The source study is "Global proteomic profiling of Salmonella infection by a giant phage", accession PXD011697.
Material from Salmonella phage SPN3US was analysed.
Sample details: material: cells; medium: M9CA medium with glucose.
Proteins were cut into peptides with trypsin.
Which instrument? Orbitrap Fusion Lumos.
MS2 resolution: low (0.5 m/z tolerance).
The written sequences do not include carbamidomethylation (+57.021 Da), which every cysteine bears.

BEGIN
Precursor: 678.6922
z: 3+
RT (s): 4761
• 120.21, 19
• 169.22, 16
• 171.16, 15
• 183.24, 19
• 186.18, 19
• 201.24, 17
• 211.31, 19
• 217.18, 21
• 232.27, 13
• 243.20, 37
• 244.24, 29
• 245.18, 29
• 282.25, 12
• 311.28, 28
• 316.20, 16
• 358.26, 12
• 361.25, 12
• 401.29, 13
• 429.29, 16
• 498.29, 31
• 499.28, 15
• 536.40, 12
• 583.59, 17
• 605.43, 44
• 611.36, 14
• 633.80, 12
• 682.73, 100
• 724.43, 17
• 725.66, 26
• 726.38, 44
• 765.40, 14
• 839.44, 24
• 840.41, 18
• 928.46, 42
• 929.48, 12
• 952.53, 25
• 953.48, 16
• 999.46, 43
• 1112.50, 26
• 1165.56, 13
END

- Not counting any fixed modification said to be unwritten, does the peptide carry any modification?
  Negative.

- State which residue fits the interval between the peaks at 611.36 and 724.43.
  The residue mass of leucine or isoleucine (L/I) is 113.08, which matches the gap of 113.07.

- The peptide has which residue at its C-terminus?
  The residue is arginine (R).

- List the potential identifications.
  ANGLEVSPTGGVLDLIHEGR (prob. 99%)

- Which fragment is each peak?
  b2 186.18 | y2 232.27 | b3 243.20 | y3 361.25 | y4 498.29 | y11++ 583.59 | y5 611.36 | y12++ 633.80 | y13++ 682.73 | y6 724.43 | y14++ 726.38 | y7 839.44 | y8 952.53 | y8 isotope 953.48 | y11 1165.56

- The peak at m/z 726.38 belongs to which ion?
  The annotation at m/z 726.38 is y14++, which stands for the last 14 residues (SPTGGVLDLIHEGR), charge 2+.